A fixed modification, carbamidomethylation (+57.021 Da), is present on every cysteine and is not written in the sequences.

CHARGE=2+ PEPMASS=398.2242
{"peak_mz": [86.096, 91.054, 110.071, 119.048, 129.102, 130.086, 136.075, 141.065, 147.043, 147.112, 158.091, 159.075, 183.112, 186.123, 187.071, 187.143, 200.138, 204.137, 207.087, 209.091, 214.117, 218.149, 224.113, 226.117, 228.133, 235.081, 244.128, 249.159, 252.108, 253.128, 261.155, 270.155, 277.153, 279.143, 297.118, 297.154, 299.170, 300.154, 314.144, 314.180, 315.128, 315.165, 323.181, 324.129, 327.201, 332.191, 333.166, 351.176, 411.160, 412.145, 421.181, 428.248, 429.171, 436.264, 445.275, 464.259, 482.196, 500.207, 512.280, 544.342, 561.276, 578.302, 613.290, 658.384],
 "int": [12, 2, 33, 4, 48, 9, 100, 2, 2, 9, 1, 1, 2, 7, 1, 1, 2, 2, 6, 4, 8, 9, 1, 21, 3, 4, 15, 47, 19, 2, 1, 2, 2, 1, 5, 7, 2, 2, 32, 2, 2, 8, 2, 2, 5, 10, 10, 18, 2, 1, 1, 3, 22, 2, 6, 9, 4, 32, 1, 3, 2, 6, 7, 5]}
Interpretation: HNVLNAK
P(correct): 99%
Modified residues: none
Formula: C34H58N12O10
Monoisotopic mass: 794.4399 Da
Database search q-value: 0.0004
Observed mass: 794.434 Da
Stretches of unproven order: none
Annotated peaks:
86.096 imm L/I
110.071 imm H
129.102 y1-H2O
130.086 y1-NH3
147.112 y1
200.138 y2-H2O
218.149 y2
224.113 a2
235.081 b2-NH3
252.108 b2
299.170 internal LNA
314.180 y3-H2O
315.165 y3-NH3
323.181 a3
327.201 internal NVL
332.191 y3
333.166 b3-H2O
351.176 b3
428.248 y4-NH3
436.264 a4
445.275 y4
464.259 b4
544.342 y5
561.276 b5-NH3
578.302 b5
658.384 y6

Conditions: Cleaved with trypsin. Precursors were fragmented using HCD; instrument: Orbitrap Fusion Lumos.